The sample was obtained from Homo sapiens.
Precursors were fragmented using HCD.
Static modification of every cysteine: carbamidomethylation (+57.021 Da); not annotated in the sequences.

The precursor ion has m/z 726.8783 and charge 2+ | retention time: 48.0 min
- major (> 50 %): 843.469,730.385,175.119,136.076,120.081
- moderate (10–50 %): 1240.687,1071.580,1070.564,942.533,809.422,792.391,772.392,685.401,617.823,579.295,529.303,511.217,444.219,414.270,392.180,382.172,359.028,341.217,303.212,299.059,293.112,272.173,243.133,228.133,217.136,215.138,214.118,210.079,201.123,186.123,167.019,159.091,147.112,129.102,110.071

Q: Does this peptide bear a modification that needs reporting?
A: No modification to report.

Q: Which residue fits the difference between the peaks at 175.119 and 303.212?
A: The peaks are 128.093 apart, matching lysine (K) with residue mass 128.095.

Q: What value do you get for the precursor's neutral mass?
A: First m/z − 1.00728, then × 2: 1451.742 Da.

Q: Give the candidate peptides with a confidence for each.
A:
* FAYEVLSNPEKR (confidence 99%)

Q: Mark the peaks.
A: 136.076 Y immonium, 843.469 y7, 175.119 y1, 730.385 y6, 120.081 F immonium, 942.533 y8, 617.823 y10^2, 293.112 YE internal, 529.303 y4, 1071.580 y9, 201.123 LS internal, 303.212 y2, 511.217 b4, 792.391 b7-H2O, 382.172 b3, 392.180 YEV internal

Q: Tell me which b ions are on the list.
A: b3 and b4.

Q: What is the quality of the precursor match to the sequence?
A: Calculated m/z 726.8777 implies an error of +0.8 ppm.

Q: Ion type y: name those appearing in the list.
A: y1, y2, y4, y6, y7, y8, y9 and y10.

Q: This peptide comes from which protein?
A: DnaJ homolog subfamily A member 2 (DNAJA2, O60884), residues 52 to 63.